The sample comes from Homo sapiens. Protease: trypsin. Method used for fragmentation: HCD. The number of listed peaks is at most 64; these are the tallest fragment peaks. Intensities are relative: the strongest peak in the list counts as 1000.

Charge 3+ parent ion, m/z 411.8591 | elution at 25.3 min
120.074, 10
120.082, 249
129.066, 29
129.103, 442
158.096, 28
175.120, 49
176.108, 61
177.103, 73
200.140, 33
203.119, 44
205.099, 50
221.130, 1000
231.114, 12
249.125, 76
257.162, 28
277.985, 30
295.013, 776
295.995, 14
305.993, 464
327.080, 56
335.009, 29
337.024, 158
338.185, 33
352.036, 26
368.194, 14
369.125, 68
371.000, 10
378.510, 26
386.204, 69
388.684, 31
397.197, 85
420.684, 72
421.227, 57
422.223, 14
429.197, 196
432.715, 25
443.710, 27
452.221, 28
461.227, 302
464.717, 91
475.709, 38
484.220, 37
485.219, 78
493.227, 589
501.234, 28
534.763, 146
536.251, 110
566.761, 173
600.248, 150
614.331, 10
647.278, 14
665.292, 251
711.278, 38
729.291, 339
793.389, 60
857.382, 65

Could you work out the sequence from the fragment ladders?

At charge 3+, a precursor m/z of 411.8591 gives a neutral mass of 1232.555 Da.

The y ions, taken from the C-terminus, build up from water plus a proton (19.018):
y1 175.120: +156.102 = R
y2 338.185: +163.065 = Y
y3 485.219: +147.034 = M(+15.99)
y4 600.248: +115.029 = D
y5 729.291: +129.043 = E
y6 857.382: +128.091 = K
Last y ion to whole peptide (MH+): 376.18 = residues left unassigned

These singly charged ions give only part of the sequence: <gap 376.18>KEDM[Oxidation]YR.

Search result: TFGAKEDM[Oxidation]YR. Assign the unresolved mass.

- TFGA: calculated 376.175, observed 376.18
The whole peptide comes to 1232.550 Da, against 1232.555 measured.

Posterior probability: 99%
Annotated peaks: 120.082: imm F, 129.066: int GA, 158.096: y1-NH3, 175.120: y1, 177.103: int FG-CO, 200.140: int AK, 205.099: int FG, 221.130: a2, 231.114: b2-H2O, 249.125: b2, 257.162: int GAK, 338.185: y2, 386.204: int GAKE, 397.197: y6-CH4SO++, 420.684: y6-NH3++, 429.197: y6++, 432.715: y7-CH4SO++, 461.227: y8-CH4SO++, 464.717: y7++, 484.220: y8-H2O++, 485.219: y3, 493.227: y8++, 534.763: y9-CH4SO++, 536.251: y4-CH4SO, 566.761: y9++, 600.248: y4, 665.292: y5-CH4SO, 711.278: y5-H2O, 729.291: y5, 793.389: y6-CH4SO, 857.382: y6